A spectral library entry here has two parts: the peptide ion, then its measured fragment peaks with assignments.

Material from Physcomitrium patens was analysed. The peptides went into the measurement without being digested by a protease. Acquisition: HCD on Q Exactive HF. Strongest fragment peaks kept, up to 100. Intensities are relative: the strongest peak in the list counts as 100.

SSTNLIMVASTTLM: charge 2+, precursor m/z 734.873
mass=129.102;height=16
mass=133.086;height=11
mass=136.075;height=8
mass=150.058;height=50 y1
mass=175.071;height=12 b2
mass=178.198;height=41
mass=178.208;height=9
mass=185.092;height=10
mass=187.144;height=18 int(TL-CO)
mass=197.128;height=10 int(TL-H2O)
mass=215.139;height=27 int(TL)
mass=216.097;height=13 int(TN)
mass=224.102;height=7
mass=228.134;height=8 int(NL)
mass=231.117;height=7 int(MV)
mass=254.113;height=15
mass=258.108;height=16 b3-H2O
mass=263.142;height=62 y2
mass=269.147;height=12
mass=272.123;height=21
mass=298.176;height=7
mass=302.152;height=8 int(MVA)
mass=325.150;height=24
mass=329.182;height=12 int(TNL)
mass=341.182;height=7
mass=341.218;height=13 int(NLI)
mass=343.161;height=38
mass=361.171;height=9 int(ASTT)
mass=364.190;height=20 y3
mass=372.151;height=17 b4-H2O
mass=385.208;height=15
mass=389.187;height=9 int(MVAS)
mass=390.161;height=21 b4
mass=397.244;height=8
mass=403.219;height=10 int(STTL)
mass=416.213;height=14 int(STNL)
mass=424.220;height=12
mass=428.250;height=9
mass=438.235;height=31
mass=440.214;height=7
mass=442.229;height=11
mass=442.266;height=8 int(TNLI)
mass=446.260;height=10
mass=447.226;height=7 y4-H2O
mass=450.198;height=8
mass=456.245;height=45
mass=458.226;height=13
mass=465.237;height=7 y4
mass=467.224;height=13
mass=468.208;height=14
mass=474.255;height=30
mass=475.252;height=25 a5
mass=485.236;height=32 b5-H2O
mass=486.220;height=31 b5-NH3
mass=503.246;height=100 b5
mass=511.286;height=7
mass=529.298;height=7
mass=537.250;height=8
mass=537.303;height=9
mass=552.270;height=10 y5
mass=553.299;height=7
mass=555.259;height=14
mass=555.310;height=10
mass=563.283;height=10
mass=571.310;height=16
mass=573.270;height=20
mass=573.323;height=12
mass=580.309;height=13
mass=581.293;height=18
mass=585.795;height=7
mass=587.286;height=10
mass=588.336;height=16 a6
mass=598.320;height=22 b6-H2O
mass=599.305;height=18 b6-NH3
mass=616.330;height=48 b6
mass=623.308;height=18 y6
mass=654.342;height=7
mass=668.343;height=29
mass=686.354;height=28
mass=704.366;height=9 y7-H2O
mass=712.338;height=14
mass=722.376;height=14 y7
mass=729.360;height=11 b7-H2O
mass=730.346;height=16 b7-NH3
mass=747.370;height=31 b7
mass=804.386;height=7
mass=810.418;height=11
mass=828.426;height=15 b8-H2O
mass=829.416;height=13 b8-NH3
mass=846.437;height=34 b8
mass=853.416;height=11 y8
mass=881.452;height=9
mass=899.466;height=8 b9-H2O
mass=900.458;height=9
mass=917.473;height=32 b9
mass=986.497;height=9 b10-H2O
mass=1004.508;height=16 b10
mass=1069.535;height=8
mass=1170.585;height=9
mass=1188.597;height=7 b12-H2O
Probability: 0.99

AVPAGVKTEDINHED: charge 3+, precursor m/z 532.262
mass=134.045;height=2 y1
mass=136.076;height=6
mass=138.055;height=4
mass=141.102;height=8
mass=143.118;height=21 a2
mass=147.076;height=2
mass=155.081;height=2
mass=157.133;height=2
mass=159.076;height=2
mass=168.065;height=2
mass=169.097;height=8
mass=171.113;height=8 b2
mass=178.196;height=3
mass=178.206;height=3
mass=185.128;height=1
mass=186.076;height=2
mass=197.128;height=1
mass=204.087;height=2
mass=226.118;height=3 int(PAG)
mass=239.102;height=2
mass=245.077;height=6 y2-H2O
mass=245.113;height=7
mass=247.129;height=3
mass=297.192;height=5
mass=325.187;height=6 int(VPAG)
mass=327.645;height=2
mass=342.190;height=2
mass=377.713;height=2
mass=378.869;height=2
mass=379.203;height=3
mass=386.175;height=1
mass=388.200;height=5
mass=395.180;height=4
mass=399.702;height=2
mass=400.146;height=5 y3
mass=400.172;height=1
mass=409.177;height=6
mass=421.883;height=3
mass=422.217;height=4
mass=431.214;height=12
mass=437.217;height=2
mass=449.905;height=4
mass=451.722;height=3
mass=453.282;height=2 int(PAGVK)
mass=467.664;height=2
mass=469.557;height=8
mass=469.888;height=10
mass=475.560;height=100 y13^3
mass=488.248;height=2
mass=505.577;height=2
mass=509.247;height=2
mass=509.794;height=4
mass=511.251;height=4
mass=513.265;height=2
mass=514.190;height=5 y4
mass=519.924;height=3
mass=525.600;height=5
mass=526.260;height=3 precursor-H2O^3
mass=550.747;height=4 y9^2
mass=554.889;height=2
mass=562.271;height=2
mass=567.799;height=5
mass=573.287;height=2
mass=581.797;height=8
mass=597.793;height=3
mass=605.826;height=1
mass=619.789;height=2 y11-H2O^2
mass=620.282;height=2 y11-NH3^2
mass=627.274;height=4 y5
mass=628.792;height=18 y11^2
mass=634.332;height=1
mass=636.275;height=2
mass=646.318;height=7
mass=654.285;height=3
mass=655.307;height=2 y12-H2O^2
mass=655.801;height=4 y12-NH3^2
mass=656.362;height=2
mass=664.310;height=27 y12^2
mass=674.354;height=2
mass=683.364;height=2
mass=703.831;height=3 y13-H2O^2
mass=704.327;height=4 y13-NH3^2
mass=712.836;height=37 y13^2
mass=732.872;height=2
mass=742.300;height=4 y6
mass=789.355;height=2
mass=798.398;height=3
mass=799.336;height=3
mass=817.347;height=8
mass=840.356;height=2
mass=871.340;height=4 y7
mass=911.483;height=2
mass=930.431;height=2
mass=962.421;height=2
mass=972.389;height=8 y8
mass=984.549;height=2
mass=1013.565;height=1
mass=1025.526;height=6
mass=1100.483;height=5 y9
mass=1256.574;height=2 y11
Probability: 0.99

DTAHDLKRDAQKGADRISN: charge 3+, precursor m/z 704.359
mass=159.065;height=5
mass=162.076;height=7
mass=168.065;height=13
mass=173.092;height=4
mass=178.195;height=5
mass=178.205;height=8
mass=186.076;height=11
mass=189.087;height=3 a2
mass=191.102;height=10
mass=199.071;height=4 b2-H2O
mass=201.087;height=3
mass=203.068;height=3 y2-NH3
mass=204.086;height=19 b4-H2O^2
mass=235.083;height=6
mass=252.109;height=17
mass=270.109;height=3 b3-H2O
mass=301.140;height=3
mass=302.135;height=3
mass=320.145;height=17
mass=324.640;height=7
mass=329.134;height=3
mass=340.212;height=5
mass=352.212;height=3
mass=356.119;height=5
mass=376.233;height=8
mass=397.182;height=3 a4
mass=418.243;height=6
mass=425.177;height=7 b4
mass=463.203;height=49
mass=465.178;height=4
mass=517.188;height=9
mass=526.758;height=4 b9^2
mass=530.278;height=6 y10^2
mass=538.285;height=5
mass=540.205;height=9 b5
mass=558.904;height=3
mass=595.925;height=3
mass=602.981;height=3
mass=608.654;height=21 y16^3
mass=623.276;height=3
mass=626.309;height=5 b11^2
mass=626.807;height=5 b11^2+i
mass=627.325;height=3
mass=632.333;height=15 y17^3
mass=638.515;height=3
mass=638.615;height=3
mass=646.018;height=3
mass=648.273;height=19
mass=649.863;height=7
mass=653.288;height=4 b6
mass=656.294;height=5
mass=656.959;height=3
mass=660.345;height=10
mass=665.843;height=3 y12^2
mass=666.015;height=21 y18^3
mass=666.286;height=5
mass=666.348;height=35 y18^3+i
mass=667.534;height=4
mass=667.589;height=5
mass=677.351;height=3
mass=679.241;height=5
mass=682.343;height=3
mass=686.238;height=3
mass=689.014;height=7
mass=689.683;height=4
mass=690.354;height=18 b12^2
mass=692.681;height=4
mass=693.011;height=8
mass=694.651;height=3
mass=698.008;height=3
mass=698.353;height=16 precursor-H2O^3
mass=698.684;height=100 precursor-NH3^3
mass=700.927;height=4
mass=718.864;height=3 b13^2
mass=729.893;height=5 y13^2
mass=732.363;height=14 y7
mass=777.925;height=3 y14-NH3^2
mass=781.201;height=4
mass=786.434;height=17 y14^2
mass=811.894;height=3 b15^2
mass=825.383;height=4
mass=834.377;height=7
mass=835.943;height=4
mass=836.430;height=9
mass=843.947;height=11 y15^2
mass=844.447;height=18 y15^2+i
mass=853.932;height=3
mass=855.384;height=4
mass=860.457;height=6 y8
mass=876.449;height=3
mass=877.719;height=3
mass=903.962;height=4 y16-NH3^2
mass=905.434;height=3
mass=912.479;height=8 y16^2
mass=953.338;height=3
mass=1036.513;height=5
mass=1052.509;height=4 b9
mass=1059.545;height=4 y10
mass=1115.394;height=7
mass=1258.532;height=3
Probability: 0.99

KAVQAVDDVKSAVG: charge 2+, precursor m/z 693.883
mass=126.055;height=9
mass=129.102;height=72
mass=138.055;height=9
mass=144.066;height=5
mass=145.049;height=4
mass=155.118;height=6
mass=159.076;height=8 int(SA)
mass=168.065;height=5
mass=171.113;height=11 int(AV)
mass=173.092;height=4
mass=175.108;height=12 y2
mass=178.196;height=17
mass=178.207;height=12
mass=183.149;height=8
mass=186.076;height=5
mass=199.107;height=6
mass=200.139;height=10 b2
mass=204.086;height=10
mass=213.123;height=11
mass=226.119;height=5
mass=246.145;height=7 y3
mass=258.145;height=13 int(SAV)
mass=276.107;height=4
mass=281.197;height=7 b3-H2O
mass=287.172;height=7 int(KSA)
mass=297.157;height=7
mass=299.171;height=11 int(AVQ)
mass=299.208;height=20 b3
mass=311.171;height=10
mass=315.166;height=6 y4-H2O
mass=330.132;height=4 int(VDD)
mass=333.177;height=7 y4
mass=341.220;height=5
mass=360.177;height=4
mass=365.218;height=7
mass=368.229;height=4
mass=386.240;height=29 int(VKSA)
mass=410.241;height=11 b4-NH3
mass=424.202;height=5
mass=427.268;height=9 b4
mass=431.192;height=5
mass=461.272;height=16 y5
mass=481.277;height=10 b5-NH3
mass=485.308;height=7
mass=498.304;height=22 b5
mass=527.799;height=10 b10^2
mass=538.773;height=9
mass=544.272;height=4
mass=553.307;height=6
mass=553.801;height=6
mass=560.341;height=24 y6
mass=562.309;height=31 b11-H2O^2
mass=571.315;height=30 b11^2
mass=577.334;height=9
mass=580.349;height=6 b6-NH3
mass=585.237;height=5
mass=585.582;height=4
mass=587.299;height=27
mass=587.567;height=5
mass=592.836;height=14
mass=597.373;height=28 b6
mass=597.828;height=45 b12-H2O^2
mass=600.337;height=5
mass=606.833;height=77 b12^2
mass=633.860;height=7
mass=637.334;height=9
mass=642.370;height=61
mass=644.850;height=8
mass=647.362;height=9 b13-H2O^2
mass=656.368;height=53 b13^2
mass=658.216;height=6
mass=658.287;height=13
mass=675.368;height=4 y7
mass=684.878;height=11 precursor-H2O^2
mass=685.374;height=15 precursor-NH3^2
mass=712.400;height=17 b7
mass=715.362;height=21
mass=790.395;height=16 y8
mass=810.403;height=5 b8-NH3
mass=814.430;height=9
mass=827.426;height=55 b8
mass=847.396;height=5
mass=885.467;height=12
mass=889.464;height=16 y9
mass=898.503;height=6 a9
mass=908.485;height=6 b9-H2O
mass=909.469;height=8 b9-NH3
mass=914.455;height=4
mass=926.495;height=100 b9
mass=943.521;height=42
mass=960.499;height=22 y10
mass=976.485;height=9
mass=1013.524;height=8
mass=1054.589;height=30 b10
mass=1071.531;height=11 y11-NH3
mass=1088.560;height=13 y11
mass=1141.627;height=4 b11
mass=1187.628;height=14 y12
mass=1212.655;height=7 b12
mass=1258.665;height=13 y13
Probability: 0.99

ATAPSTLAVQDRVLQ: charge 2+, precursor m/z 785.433
mass=138.055;height=5
mass=141.102;height=3
mass=147.076;height=20 y1
mass=155.081;height=19 b2-H2O
mass=162.076;height=3
mass=167.082;height=3 int(PS-H2O)
mass=168.065;height=4
mass=173.092;height=6 b2
mass=178.199;height=13
mass=181.097;height=4
mass=185.092;height=10 int(PS)
mass=186.076;height=5
mass=197.128;height=3
mass=204.087;height=6
mass=226.119;height=31 b3-H2O
mass=240.134;height=4
mass=243.134;height=3 y2-NH3
mass=250.118;height=3
mass=256.129;height=5 int(APS)
mass=260.161;height=16 y2
mass=268.129;height=12 int(PST-H2O)
mass=286.140;height=11 int(PST)
mass=331.124;height=5
mass=339.166;height=5
mass=339.203;height=4
mass=341.180;height=4 b4
mass=381.213;height=7
mass=399.225;height=8 int(PSTL)
mass=410.203;height=4 b5-H2O
mass=422.205;height=5
mass=430.194;height=4
mass=434.240;height=5
mass=440.214;height=4
mass=442.267;height=8
mass=443.250;height=3
mass=452.251;height=7
mass=463.203;height=3
mass=470.261;height=15 int(PSTLA)
mass=475.231;height=3
mass=485.263;height=3
mass=507.160;height=3
mass=511.255;height=3 b6-H2O
mass=515.331;height=8 y4
mass=519.239;height=5
mass=529.263;height=5 b6
mass=534.298;height=10
mass=541.302;height=4
mass=553.301;height=5
mass=562.390;height=3
mass=569.331;height=8 int(PSTLAV)
mass=569.817;height=4
mass=576.841;height=3
mass=590.840;height=12
mass=606.327;height=5 b12^2
mass=612.350;height=3 y5-H2O
mass=624.336;height=14 b7-H2O
mass=630.358;height=17 y5
mass=640.364;height=3
mass=642.349;height=4 b7
mass=645.863;height=6
mass=646.360;height=6
mass=654.867;height=5 y12-H2O^2
mass=655.366;height=7 y12-NH3^2
mass=663.809;height=3
mass=663.874;height=70 y12^2
mass=663.932;height=4
mass=671.351;height=5
mass=695.367;height=4 b8-H2O
mass=698.370;height=4
mass=699.392;height=15 y13^2
mass=712.395;height=3 b14^2
mass=739.498;height=7
mass=741.382;height=3
mass=758.417;height=43 y6
mass=780.072;height=4
mass=812.451;height=4 b9
mass=841.924;height=5
mass=857.485;height=56 y7
mass=911.500;height=3 y8-NH3
mass=928.522;height=100 y8
mass=935.485;height=3
mass=953.498;height=7
mass=976.110;height=3
mass=1041.492;height=4
mass=1041.606;height=33 y9
mass=1052.563;height=6
mass=1067.584;height=9
mass=1142.655;height=22 y10
mass=1153.609;height=6
mass=1163.636;height=5
mass=1180.668;height=10
mass=1229.686;height=22 y11
mass=1246.544;height=3
mass=1251.707;height=4
mass=1283.711;height=4
mass=1310.706;height=6 b13
mass=1326.738;height=49 y12
mass=1382.688;height=3
mass=1397.774;height=7 y13
mass=1423.788;height=10 b14
Probability: 0.99